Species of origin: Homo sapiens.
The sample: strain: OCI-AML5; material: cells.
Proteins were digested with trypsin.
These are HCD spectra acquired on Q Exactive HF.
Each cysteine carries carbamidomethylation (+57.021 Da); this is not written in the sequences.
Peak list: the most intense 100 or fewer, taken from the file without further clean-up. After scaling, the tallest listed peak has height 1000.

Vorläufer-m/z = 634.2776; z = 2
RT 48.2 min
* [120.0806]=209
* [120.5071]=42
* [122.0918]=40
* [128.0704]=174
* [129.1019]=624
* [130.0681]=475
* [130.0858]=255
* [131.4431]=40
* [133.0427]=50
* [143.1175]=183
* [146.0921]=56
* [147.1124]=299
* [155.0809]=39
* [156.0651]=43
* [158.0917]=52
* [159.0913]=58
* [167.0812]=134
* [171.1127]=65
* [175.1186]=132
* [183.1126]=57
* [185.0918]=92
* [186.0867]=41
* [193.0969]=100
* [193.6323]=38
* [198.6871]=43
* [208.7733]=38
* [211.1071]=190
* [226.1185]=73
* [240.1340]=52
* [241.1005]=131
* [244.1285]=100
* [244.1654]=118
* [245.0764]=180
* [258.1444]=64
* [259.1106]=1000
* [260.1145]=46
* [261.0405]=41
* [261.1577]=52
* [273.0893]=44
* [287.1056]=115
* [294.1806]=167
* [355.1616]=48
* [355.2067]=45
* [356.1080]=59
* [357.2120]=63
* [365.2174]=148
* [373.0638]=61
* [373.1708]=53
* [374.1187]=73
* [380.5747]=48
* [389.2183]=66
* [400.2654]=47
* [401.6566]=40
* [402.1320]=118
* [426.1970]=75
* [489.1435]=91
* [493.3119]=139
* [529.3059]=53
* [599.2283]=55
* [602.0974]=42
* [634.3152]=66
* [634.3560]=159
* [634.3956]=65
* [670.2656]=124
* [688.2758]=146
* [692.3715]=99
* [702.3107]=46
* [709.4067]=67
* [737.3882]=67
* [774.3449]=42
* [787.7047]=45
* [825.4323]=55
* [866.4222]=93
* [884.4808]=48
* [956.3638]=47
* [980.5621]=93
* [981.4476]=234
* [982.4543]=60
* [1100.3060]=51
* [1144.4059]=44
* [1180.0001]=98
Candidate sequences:
#1 (+26)-EMDEEDKAFK	0.90
Theoretical neutral mass: 1266.5438 Da
Precursor error: -2.5 ppm
Matched intensity: 47%
Order not fixed by the main ion series: E5-D6
Identified fragments: [(120.0806, "imm F"), (128.0704, "a1"), (129.1019, "y1-H2O"), (130.0858, "y1-NH3"), (147.1124, "y1"), (156.0651, "b1"), (259.1106, "a2"), (260.1145, "a2 isotope"), (287.1056, "b2"), (294.1806, "y2"), (355.1616, "internal-EDK-H2O"), (356.1080, "internal-DEE-H2O"), (365.2174, "y3"), (373.1708, "internal-EDK"), (374.1187, "internal-DEE"), (402.1320, "b3"), (489.1435, "internal-DEED"), (493.3119, "y4"), (737.3882, "y6"), (866.4222, "y7"), (956.3638, "b8-H2O"), (981.4476, "y8"), (982.4543, "y8 isotope")]